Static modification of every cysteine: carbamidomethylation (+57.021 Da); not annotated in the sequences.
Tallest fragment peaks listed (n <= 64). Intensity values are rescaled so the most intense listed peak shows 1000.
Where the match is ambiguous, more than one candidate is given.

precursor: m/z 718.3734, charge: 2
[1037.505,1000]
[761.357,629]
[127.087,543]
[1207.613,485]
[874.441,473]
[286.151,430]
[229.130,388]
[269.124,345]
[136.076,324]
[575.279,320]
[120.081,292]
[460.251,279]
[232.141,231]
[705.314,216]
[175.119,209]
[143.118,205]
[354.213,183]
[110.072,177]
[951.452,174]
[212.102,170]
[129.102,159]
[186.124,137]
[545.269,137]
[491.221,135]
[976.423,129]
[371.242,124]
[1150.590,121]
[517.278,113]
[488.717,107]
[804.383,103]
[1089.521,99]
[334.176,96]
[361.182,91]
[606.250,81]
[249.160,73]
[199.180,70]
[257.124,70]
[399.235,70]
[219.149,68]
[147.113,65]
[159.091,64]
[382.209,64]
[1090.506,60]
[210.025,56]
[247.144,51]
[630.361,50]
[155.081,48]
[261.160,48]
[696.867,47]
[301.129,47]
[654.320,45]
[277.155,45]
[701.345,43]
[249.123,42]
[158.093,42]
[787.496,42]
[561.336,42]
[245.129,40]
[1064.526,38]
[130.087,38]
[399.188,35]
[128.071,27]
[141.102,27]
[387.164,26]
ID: (+43.01)-GKGIYLWDVEGR
Conf.: 0.99
Theoretical neutral mass: 1434.7256 Da | Mass error: +4.7 ppm | Bond coverage: 10 of 11 | Protein: Ornithine aminotransferase, mitochondrial (OAT, P04181) | Residues: 65-76 | Taxon: Homo sapiens | Measured neutral mass: 1434.732 Da | Order not shown by the fragments: G1-K2
Ion assignments: 1037.505 (y8), 761.357 (y6), 1207.613 (y10), 874.441 (y7), 286.151 (b3), 229.130 (b2), 269.124 (b3-NH3), 136.076 (Imm-Y), 575.279 (y5), 460.251 (y4), 232.141 (y2), 175.119 (y1), 212.102 (b2-NH3), 186.124 (KG internal), 545.269 (b5-NH3), 371.242 (a4), 1150.590 (y9), 334.176 (GIY internal), 361.182 (y3), 249.160 (IY-CO internal), 399.235 (b4), 159.091 (Imm-W), 382.209 (b4-NH3), 277.155 (IY internal), 158.093 (y1-NH3)

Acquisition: The material is from Homo sapiens. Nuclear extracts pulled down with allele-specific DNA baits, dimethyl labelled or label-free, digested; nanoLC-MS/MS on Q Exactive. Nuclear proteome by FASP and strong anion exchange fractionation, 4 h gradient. Conditions of this sample: strain: LoVo. Proteolysis was carried out with trypsin. Fragmentation by HCD.